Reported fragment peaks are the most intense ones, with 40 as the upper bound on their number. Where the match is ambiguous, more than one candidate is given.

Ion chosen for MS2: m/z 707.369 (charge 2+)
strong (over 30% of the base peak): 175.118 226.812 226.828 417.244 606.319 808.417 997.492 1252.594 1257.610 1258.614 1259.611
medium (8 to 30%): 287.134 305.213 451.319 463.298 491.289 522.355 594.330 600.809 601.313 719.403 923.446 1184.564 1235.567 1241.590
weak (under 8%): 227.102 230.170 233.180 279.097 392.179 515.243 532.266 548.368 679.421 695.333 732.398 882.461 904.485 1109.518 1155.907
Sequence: (tmtpro)-WDLYDIER, almost certain, 99%
Modifications: a TMTpro tag on the N-terminus; Formula: C59[13C]7H97N13[15N]2O19; Theoretical neutral mass: 1412.7261 Da; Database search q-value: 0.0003; Organism: Bdellovibrio bacteriovorus; Precursor neutral mass: 1412.723 Da; Residues the ladder does not order: I6-E7
Peak assignments:
175.118  y1
279.097  internal YD
287.134  y2-NH3
305.213  tag ion
392.179  internal DLY
417.244  y3
463.298  a1
491.289  b1
515.243  y4-NH3
532.266  y4
606.319  b2
695.333  y5
719.403  b3
808.417  y6
882.461  b4
923.446  y7
997.492  b5

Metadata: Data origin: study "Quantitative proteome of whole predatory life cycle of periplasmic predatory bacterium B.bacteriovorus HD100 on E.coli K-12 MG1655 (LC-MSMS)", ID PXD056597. Taxonomy: Bdellovibrio bacteriovorus HD100. Sample conditions: strain: HD100 and K-12 MG1655; material: cell pellet; genotype: wild type; medium: Ca/HEPES buffer. The protein sample was treated with trypsin for digestion. The data come from Orbitrap Fusion Lumos.